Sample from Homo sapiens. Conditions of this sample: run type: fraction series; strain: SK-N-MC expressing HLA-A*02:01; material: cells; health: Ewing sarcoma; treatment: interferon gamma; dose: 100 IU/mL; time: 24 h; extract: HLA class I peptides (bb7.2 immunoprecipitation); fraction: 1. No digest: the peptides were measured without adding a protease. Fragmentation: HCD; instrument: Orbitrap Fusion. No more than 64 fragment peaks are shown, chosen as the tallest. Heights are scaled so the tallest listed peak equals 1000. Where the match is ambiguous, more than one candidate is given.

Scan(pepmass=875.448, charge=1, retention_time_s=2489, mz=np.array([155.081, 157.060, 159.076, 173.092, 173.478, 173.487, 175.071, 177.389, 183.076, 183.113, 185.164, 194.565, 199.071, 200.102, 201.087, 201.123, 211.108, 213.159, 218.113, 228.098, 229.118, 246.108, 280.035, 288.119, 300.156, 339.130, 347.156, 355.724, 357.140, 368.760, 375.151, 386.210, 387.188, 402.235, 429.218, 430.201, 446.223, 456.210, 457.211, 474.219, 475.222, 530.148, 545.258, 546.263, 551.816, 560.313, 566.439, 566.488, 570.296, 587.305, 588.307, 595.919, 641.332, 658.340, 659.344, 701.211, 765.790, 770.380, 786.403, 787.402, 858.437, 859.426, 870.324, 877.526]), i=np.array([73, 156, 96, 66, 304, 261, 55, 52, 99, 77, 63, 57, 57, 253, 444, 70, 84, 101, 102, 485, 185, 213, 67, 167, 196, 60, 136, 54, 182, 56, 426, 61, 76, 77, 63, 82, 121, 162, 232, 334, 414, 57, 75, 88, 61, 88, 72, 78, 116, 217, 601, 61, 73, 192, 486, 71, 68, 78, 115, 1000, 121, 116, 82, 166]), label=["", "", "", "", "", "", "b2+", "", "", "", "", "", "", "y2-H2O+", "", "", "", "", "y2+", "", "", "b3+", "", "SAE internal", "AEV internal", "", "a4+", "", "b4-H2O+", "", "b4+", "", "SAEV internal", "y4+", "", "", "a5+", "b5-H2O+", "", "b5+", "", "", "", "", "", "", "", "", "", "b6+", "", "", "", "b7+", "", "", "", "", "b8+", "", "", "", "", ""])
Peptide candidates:
1. SSAEVIAQA, secure
Monoisotopic mass: 874.4396 Da
Intensity explained: 29%
Bonds covered: 7 of 8
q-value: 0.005
Species: Homo sapiens
Order not fixed by the main ion series: none